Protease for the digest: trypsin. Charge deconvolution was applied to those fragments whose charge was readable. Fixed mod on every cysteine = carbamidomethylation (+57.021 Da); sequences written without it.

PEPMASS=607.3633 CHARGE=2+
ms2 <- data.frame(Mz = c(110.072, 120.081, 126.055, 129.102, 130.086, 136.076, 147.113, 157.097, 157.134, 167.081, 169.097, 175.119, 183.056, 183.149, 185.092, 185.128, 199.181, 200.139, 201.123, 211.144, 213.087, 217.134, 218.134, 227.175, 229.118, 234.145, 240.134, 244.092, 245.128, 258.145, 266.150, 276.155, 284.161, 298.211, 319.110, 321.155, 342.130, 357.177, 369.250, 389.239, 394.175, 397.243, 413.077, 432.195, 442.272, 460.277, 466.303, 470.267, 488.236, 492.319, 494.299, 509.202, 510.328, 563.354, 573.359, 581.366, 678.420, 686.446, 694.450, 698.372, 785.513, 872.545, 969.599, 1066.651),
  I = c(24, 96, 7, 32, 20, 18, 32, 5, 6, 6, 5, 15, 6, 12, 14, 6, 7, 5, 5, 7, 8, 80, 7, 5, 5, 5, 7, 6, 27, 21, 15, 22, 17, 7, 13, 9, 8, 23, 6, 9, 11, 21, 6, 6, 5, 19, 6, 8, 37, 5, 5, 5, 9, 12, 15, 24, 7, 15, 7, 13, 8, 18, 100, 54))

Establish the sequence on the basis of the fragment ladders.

Charge 2+ and m/z 607.3633 put the neutral mass of the precursor at 1212.712 Da.

y series, read from the C-terminus, beginning at water plus a proton (19.018):
y1 147.113: +128.095 = K
y2 276.155: +129.042 = E
y3 389.239: +113.084 = L/I
y4 460.277: +71.038 = A
y5 573.359: +113.082 = L/I
y6 686.446: +113.087 = L/I
y7 785.513: +99.067 = V
y8 872.545: +87.032 = S
y9 969.599: +97.054 = P
y10 1066.651: +97.052 = P
From the last y ion up to MH+: 147.07 = F

FPPSVLLALEK is the matched peptide, and its calculated mass is 1212.712 Da. The steps do not tell L from I, so the letters chosen there are not shown by the ladders.

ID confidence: 99%
Fragment ions: 120.081 [immonium F], 129.102 [y(1)-H2O], 130.086 [y(1)-NH3], 147.113 [y(1)], 157.097 [int. PS-CO], 157.134 [int. LA-CO], 167.081 [int. PS-H2O], 185.092 [int. PS], 185.128 [int. LA], 199.181 [int. LL-CO], 217.134 [a(2)], 227.175 [int. LL], 245.128 [b(2)], 258.145 [y(2)-H2O], 266.150 [int. PSV-H2O], 276.155 [y(2)], 284.161 [int. PSV], 298.211 [int. LLA], 389.239 [y(3)], 397.243 [int. PSVL], 460.277 [y(4)], 494.299 [int. PPSVL], 510.328 [int. PSVLL], 573.359 [y(5)], 581.366 [int. PSVLLA], 686.446 [y(6)], 785.513 [y(7)], 872.545 [y(8)], 969.599 [y(9)], 1066.651 [y(10)]